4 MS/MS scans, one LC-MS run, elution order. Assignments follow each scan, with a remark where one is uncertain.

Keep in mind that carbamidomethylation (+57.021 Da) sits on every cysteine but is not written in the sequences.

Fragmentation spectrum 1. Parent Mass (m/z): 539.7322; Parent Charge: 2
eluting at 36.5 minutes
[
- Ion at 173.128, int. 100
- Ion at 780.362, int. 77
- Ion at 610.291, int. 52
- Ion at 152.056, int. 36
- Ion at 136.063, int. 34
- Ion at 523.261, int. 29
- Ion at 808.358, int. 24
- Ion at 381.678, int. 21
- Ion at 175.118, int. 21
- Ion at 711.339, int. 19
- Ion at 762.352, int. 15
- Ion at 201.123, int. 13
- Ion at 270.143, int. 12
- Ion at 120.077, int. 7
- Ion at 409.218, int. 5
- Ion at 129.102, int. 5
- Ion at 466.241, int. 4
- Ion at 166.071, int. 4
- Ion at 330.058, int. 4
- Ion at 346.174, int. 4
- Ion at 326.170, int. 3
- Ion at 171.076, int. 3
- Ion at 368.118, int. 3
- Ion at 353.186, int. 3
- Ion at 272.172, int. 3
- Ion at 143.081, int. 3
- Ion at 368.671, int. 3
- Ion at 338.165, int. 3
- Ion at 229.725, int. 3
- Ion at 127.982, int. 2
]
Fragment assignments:
a2 173.128
y1 175.118
b2 201.123
b3-H3PO4 270.143
b3 368.118
y3 409.218
y4 466.241
y5 523.261
y6 610.291
y7 711.339
y8-H3PO4 780.362
Top candidate: SIS[Phospho]TSGGSFR (confidence 0.99)
Share of listed intensity explained: 65% | Cleavages seen: 7 of 9

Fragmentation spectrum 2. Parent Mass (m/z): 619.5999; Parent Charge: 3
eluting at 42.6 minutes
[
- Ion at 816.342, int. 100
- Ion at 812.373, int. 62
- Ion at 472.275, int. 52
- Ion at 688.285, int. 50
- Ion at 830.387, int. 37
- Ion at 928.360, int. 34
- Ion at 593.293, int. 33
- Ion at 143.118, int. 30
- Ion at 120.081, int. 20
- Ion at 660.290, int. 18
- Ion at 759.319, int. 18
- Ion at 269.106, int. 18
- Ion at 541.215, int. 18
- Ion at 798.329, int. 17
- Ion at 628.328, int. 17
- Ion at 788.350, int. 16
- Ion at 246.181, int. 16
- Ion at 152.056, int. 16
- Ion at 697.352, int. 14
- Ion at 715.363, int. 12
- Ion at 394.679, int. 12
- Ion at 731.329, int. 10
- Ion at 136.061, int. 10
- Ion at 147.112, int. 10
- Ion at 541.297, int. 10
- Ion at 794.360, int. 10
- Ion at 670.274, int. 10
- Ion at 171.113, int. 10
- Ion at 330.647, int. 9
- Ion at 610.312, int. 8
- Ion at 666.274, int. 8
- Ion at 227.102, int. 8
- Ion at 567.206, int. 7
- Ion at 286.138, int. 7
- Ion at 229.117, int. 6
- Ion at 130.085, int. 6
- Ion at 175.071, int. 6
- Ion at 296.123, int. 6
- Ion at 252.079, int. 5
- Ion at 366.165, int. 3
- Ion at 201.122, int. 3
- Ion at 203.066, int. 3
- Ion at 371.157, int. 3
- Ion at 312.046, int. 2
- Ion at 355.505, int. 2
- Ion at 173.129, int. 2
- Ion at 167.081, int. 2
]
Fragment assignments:
Imm-F 120.081
y1-NH3 130.085
internal GI-CO 143.118
y1 147.112
internal GI 171.113
internal SS 175.071
internal ID-CO 201.122
internal DS 203.066
internal PE 227.102
internal ID 229.117
y2 246.181
b2 269.106
internal GID 286.138
b8-H2O²⁺ 371.157
y4 472.275
b6 541.215
y5-H3PO4 541.297
y6-H3PO4 628.328
a7 660.290
b7-H2O 670.274
b7 688.285
y7-H3PO4 715.363
a8 731.329
b8 759.319
a9 788.350
b9-H2O 798.329
b9 816.342
y8-H3PO4 830.387
y8 928.360
Top candidate: MHGGTGFAGIDSSS[Phospho]PEVK (confidence 0.90); alternatively MHGGTGFAGIDSS[Phospho]SPEVK (confidence 0.05)
Share of listed intensity explained: 73% | Cleavages seen: 9 of 17

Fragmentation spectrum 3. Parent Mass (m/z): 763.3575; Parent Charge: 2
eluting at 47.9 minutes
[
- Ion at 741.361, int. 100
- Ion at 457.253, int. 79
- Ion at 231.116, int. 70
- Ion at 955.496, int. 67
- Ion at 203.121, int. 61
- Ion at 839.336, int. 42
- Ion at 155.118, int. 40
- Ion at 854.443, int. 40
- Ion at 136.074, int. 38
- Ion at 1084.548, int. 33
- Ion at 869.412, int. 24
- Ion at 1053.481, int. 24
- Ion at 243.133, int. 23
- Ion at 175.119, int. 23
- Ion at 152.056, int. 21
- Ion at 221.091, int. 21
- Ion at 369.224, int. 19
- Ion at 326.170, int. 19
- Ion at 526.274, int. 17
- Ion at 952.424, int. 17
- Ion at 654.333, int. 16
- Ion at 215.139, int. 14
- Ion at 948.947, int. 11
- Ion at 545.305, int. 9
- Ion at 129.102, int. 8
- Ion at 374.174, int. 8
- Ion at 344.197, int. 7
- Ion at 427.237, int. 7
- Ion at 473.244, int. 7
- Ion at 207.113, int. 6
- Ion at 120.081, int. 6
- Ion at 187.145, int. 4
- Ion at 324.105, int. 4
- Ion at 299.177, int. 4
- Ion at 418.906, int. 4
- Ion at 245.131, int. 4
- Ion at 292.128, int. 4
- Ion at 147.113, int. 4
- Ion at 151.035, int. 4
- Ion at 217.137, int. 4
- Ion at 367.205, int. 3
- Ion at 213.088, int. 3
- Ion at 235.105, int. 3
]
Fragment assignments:
y1 175.119
internal TL-CO 187.145
a2 203.121
internal TL 215.139
internal ML-CO 217.137
b2 231.116
internal LE 243.133
internal ML 245.131
b3 344.197
internal MLE 374.174
y4 457.253
b4 473.244
y5-H3PO4 526.274
y6-H3PO4 654.333
y7-H3PO4 741.361
y7 839.336
y8-H3PO4 854.443
y8 952.424
y9-H3PO4 955.496
y9 1053.481
y10-H3PO4 1084.548
Top candidate: VMLETLSQS[Phospho]PQGR (confidence 0.99)
Share of listed intensity explained: 71% | Cleavages seen: 7 of 12

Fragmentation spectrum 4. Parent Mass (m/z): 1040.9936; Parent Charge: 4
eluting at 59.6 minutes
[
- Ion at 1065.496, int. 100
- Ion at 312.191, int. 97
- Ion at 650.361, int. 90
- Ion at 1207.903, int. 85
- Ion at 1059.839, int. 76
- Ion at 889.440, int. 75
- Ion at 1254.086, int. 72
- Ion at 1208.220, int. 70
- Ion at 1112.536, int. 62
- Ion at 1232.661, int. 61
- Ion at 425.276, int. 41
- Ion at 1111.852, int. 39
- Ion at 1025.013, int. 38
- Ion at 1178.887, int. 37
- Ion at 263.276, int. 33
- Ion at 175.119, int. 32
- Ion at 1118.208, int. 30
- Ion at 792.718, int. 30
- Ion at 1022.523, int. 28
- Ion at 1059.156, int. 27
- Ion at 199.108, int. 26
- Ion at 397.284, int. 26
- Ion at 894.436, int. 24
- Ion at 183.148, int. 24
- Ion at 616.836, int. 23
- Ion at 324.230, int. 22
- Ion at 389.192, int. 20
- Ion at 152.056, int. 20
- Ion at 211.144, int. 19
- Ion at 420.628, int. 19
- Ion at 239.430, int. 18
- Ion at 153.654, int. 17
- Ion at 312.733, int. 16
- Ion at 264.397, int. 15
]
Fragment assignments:
y1 175.119
b2 199.108
b3 312.191
internal PLL 324.230
a4 397.284
b4 425.276
y10²⁺ 616.836
y5 650.361
y15²⁺ 889.440
y7 894.436
y8 1022.523
y17²⁺ 1025.013
y10 1232.661
Top candidate: TPLLS[Phospho]SLSATSNNSTVACIDRN[Deamidated]GLQSCPIKEDSFLQR (confidence 0.80)

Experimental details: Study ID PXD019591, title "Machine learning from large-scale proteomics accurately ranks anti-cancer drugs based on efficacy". The origin of the sample is Homo sapiens. Sample details: material: cancer cell line. The digest was prepared with trypsin. Analysis was carried out on Q Exactive Plus.